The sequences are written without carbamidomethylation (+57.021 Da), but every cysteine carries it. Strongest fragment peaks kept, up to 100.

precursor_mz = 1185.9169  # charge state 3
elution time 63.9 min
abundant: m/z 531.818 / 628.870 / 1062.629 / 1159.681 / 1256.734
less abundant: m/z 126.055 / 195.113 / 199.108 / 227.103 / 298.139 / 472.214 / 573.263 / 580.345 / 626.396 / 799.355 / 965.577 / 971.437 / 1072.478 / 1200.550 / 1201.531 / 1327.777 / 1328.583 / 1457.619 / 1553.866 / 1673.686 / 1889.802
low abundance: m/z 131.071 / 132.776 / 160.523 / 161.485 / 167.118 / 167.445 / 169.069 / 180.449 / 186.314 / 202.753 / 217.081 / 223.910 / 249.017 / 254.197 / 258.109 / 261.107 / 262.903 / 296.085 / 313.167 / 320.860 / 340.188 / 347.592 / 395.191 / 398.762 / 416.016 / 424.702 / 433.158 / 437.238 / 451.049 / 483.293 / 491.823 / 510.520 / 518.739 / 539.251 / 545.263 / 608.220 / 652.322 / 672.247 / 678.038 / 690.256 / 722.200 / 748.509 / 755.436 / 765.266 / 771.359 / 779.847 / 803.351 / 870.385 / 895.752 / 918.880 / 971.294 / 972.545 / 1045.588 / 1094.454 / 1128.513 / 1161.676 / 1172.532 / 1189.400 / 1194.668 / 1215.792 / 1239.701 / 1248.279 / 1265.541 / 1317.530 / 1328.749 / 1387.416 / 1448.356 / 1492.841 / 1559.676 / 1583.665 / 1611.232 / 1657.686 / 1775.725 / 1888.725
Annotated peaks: 167.118 (PP-CO internal), 195.113 (PP internal), 199.108 (TP internal), 217.081 (TD internal), 227.103 (PE internal), 258.109 (QE internal), 298.139 (PEA internal), 340.188 (LPE internal), 395.191 (PEAP internal), 433.158 (TDTD internal), 437.238 (PPLE internal), 472.214 (b_4), 483.293 (y_9²⁺), 531.818 (y_10²⁺), 545.263 (a_5), 573.263 (b_5), 580.345 (y_11²⁺), 626.396 (y_6), 628.870 (y_12²⁺), 755.436 (y_7), 771.359 (a_7), 779.847 (b_14²⁺), 799.355 (b_7), 870.385 (b_8), 965.577 (y_9), 971.437 (b_9), 1045.588 (y_10-NH3), 1062.629 (y_10), 1072.478 (b_10), 1159.681 (y_11), 1200.550 (b_11), 1239.701 (y_12-NH3), 1256.734 (y_12), 1327.777 (y_13), 1553.866 (y_15), 1889.802 (b_17)
Top candidate: RN[Deamidated]AETPEATTQQETDTDLPEAPPPPLEPAVIAR (99%)
Modifications: deamidation on N2 | Chemical formula: C152H243N41O57 | Mass error: -2.5 ppm | From protein: Cell cycle and apoptosis regulator protein 2 (CCAR2, Q8N163) | Stretches of unproven order: R1-E4, P6-E7, Q12-T14, D15-D17, P19-E20, P25-L26, P28-R33

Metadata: Source organism: Homo sapiens. Experimental condition: clinical group: histologically normal; time: adult; material: retina; extract: basic reversed-phase peptide fractionation; method: basic reversed-phase fractionation, LTQ Orbitrap Elite; fraction: 23. The digesting enzyme was trypsin. Peptides were fragmented with HCD.